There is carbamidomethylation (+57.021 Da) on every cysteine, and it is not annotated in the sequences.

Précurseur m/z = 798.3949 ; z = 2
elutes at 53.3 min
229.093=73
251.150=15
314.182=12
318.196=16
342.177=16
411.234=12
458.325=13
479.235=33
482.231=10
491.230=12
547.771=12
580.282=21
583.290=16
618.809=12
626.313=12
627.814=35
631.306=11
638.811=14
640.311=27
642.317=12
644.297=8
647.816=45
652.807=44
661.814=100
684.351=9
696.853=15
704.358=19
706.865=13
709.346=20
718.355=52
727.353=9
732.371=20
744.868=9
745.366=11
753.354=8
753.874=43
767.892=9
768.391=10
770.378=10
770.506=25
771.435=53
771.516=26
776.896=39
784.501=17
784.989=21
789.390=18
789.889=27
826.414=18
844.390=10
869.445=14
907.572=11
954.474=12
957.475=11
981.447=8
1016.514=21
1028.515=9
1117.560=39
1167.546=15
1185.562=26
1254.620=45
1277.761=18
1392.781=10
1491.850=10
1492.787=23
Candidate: [+43.0058]-NAIHTFVQSGSHLAA
ID confidence: 99%
Also possible: none in contention
Elemental formula: C69H106N22O22
Protein match: Catalase (CAT, P04040)
Measured neutral mass: 1594.775 Da
Assigned peaks: 411.234 -> y(4), 642.317 -> y(7) +SGS, 770.378 -> y(8) +Q, 869.445 -> y(9) +V, 1016.514 -> y(10) +F, 1117.560 -> y(11) +T, 1254.620 -> y(12) +H, 627.814 -> y(12) 2+, 684.351 -> y(13) 2+ +I, 229.093 -> b(2) +[+43.0058]-NA, 342.177 -> b(3) +I, 479.235 -> b(4) +H, 580.282 -> b(5) +T, 727.353 -> b(6) +F, 826.414 -> b(7) +V, 954.474 -> b(8) +Q, 1185.562 -> b(11) +SGS, 661.814 -> b(12) 2+ +H, 718.355 -> b(13) 2+ +L, 753.874 -> b(14) 2+ +A, 753.354 -> y(8)-NH3, 618.809 -> y(12)-H2O 2+, 709.346 -> b(6)-H2O, 1167.546 -> b(11)-H2O, 652.807 -> b(12)-H2O 2+, 744.868 -> b(14)-H2O 2+, 745.366 -> b(14)-NH3 2+, 314.182 -> a(3), 789.390 -> precursor-H2O 2+, 789.889 -> precursor-NH3 2+, 251.150 -> int. IH

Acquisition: Sample from Homo sapiens. Conditions of this sample: strain: BT-474; material: cultured breast cancer cells; extract: full proteome, hydrophilic strong anion exchange fractionation; fraction: 5. Method used for fragmentation: HCD.